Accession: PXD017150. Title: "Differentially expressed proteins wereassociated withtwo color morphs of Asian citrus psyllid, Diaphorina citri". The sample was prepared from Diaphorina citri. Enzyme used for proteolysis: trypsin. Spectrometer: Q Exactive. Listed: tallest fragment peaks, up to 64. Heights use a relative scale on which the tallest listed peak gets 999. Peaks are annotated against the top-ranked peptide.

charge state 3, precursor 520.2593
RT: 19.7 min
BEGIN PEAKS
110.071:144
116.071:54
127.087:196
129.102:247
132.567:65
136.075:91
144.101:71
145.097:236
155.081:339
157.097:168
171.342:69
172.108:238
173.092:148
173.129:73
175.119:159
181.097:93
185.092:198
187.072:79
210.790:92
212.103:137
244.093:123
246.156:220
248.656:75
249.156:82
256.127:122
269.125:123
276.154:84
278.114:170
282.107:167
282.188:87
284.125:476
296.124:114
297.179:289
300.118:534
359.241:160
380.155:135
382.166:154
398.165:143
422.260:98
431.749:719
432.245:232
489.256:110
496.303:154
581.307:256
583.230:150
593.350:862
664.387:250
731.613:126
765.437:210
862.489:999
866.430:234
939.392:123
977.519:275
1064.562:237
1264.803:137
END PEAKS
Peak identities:
m/z 862.489: y8
m/z 593.350: y5
m/z 431.749: y8^2
m/z 300.118: int PSD
m/z 284.125: int PGE
m/z 155.081: int GP
m/z 297.179: y5^2
m/z 977.519: y9
m/z 581.307: y11^2
m/z 664.387: y6
m/z 1064.562: y10
m/z 145.097: int TA-28
m/z 246.156: y2
m/z 765.437: y7
m/z 185.092: int PS
m/z 127.087: int GP-28
m/z 157.097: int PS-28
m/z 282.107: int PSD-18
m/z 359.241: y3
m/z 175.119: y1
m/z 496.303: y4
m/z 173.092: int TA
m/z 110.071: H immonium
m/z 398.165: b5
m/z 212.103: b3
m/z 380.155: b5-18
m/z 269.125: b4
m/z 489.256: y9^2
m/z 187.072: int GE
m/z 248.656: y4^2
First choice: GGPGEPSDPTAPHIAR
Estimated probability: 99%
Molecular formula: C66H103N21O23
Intensity explained: 72%
Bonds covered: 13 of 15
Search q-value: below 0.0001
Measured neutral mass: 1557.756 Da
Order taken from the database: G1-P3